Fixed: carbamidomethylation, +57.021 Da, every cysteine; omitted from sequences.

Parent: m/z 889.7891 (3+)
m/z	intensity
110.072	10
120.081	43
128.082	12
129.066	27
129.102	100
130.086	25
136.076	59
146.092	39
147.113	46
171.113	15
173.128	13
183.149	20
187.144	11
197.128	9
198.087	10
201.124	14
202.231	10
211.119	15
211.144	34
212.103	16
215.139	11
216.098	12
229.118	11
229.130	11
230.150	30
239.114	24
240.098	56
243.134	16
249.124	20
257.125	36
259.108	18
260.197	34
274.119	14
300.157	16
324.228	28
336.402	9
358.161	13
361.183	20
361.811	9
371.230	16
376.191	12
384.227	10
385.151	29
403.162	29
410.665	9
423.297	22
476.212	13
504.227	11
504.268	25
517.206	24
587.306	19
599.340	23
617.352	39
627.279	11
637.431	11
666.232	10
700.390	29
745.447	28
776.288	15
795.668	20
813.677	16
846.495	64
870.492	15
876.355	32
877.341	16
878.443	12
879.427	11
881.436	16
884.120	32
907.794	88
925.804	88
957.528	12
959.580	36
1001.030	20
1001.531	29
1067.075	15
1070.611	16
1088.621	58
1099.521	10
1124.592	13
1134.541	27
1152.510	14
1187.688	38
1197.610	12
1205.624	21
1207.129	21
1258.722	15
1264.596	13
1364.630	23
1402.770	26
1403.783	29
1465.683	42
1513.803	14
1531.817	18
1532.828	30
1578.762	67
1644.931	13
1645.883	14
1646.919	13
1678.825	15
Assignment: QQYDSNGTKLEGSAVEITKLDEIK via the M+1 peak
Match confidence: 85%
Modifications: none | Elemental formula: C114H188N30O43 | Explained intensity: 45% | Cleavages seen: 13 of 23 | Order taken from the database: Y3-L10, G12-S13, D21-E22
Annotated peaks: [(129.102, "y1-H2O"), (130.086, "y1-NH3"), (136.076, "Y immonium"), (147.113, "y1"), (198.087, "internal GSA-H2O"), (216.098, "internal GSA"), (229.130, "a2"), (239.114, "b2-H2O"), (240.098, "b2-NH3"), (257.125, "b2"), (259.108, "internal SNG"), (260.197, "y2"), (300.157, "internal LEG"), (358.161, "internal LDE"), (371.230, "y3-H2O"), (403.162, "b3-NH3"), (504.268, "y4"), (517.206, "b4-H2O"), (599.340, "y5-H2O"), (617.352, "y5"), (745.447, "y6"), (776.288, "b7-NH3"), (846.495, "y7"), (876.355, "b8-H2O"), (877.341, "b8-NH3"), (957.528, "y18-NH3++"), (959.580, "y8"), (1070.611, "y9-H2O"), (1088.621, "y9"), (1187.688, "y10"), (1205.624, "y22++"), (1258.722, "y11"), (1402.770, "y13"), (1403.783, "y13 isotope"), (1513.803, "y14-H2O"), (1531.817, "y14"), (1532.828, "y14 isotope")]

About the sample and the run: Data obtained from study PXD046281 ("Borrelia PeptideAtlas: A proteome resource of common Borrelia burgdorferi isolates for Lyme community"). The sample originates from Borreliella burgdorferi. The sample: run type: fraction series; strain: B31-5A4; extract: total proteome, high pH reversed-phase fractionation; fraction: fraction 3.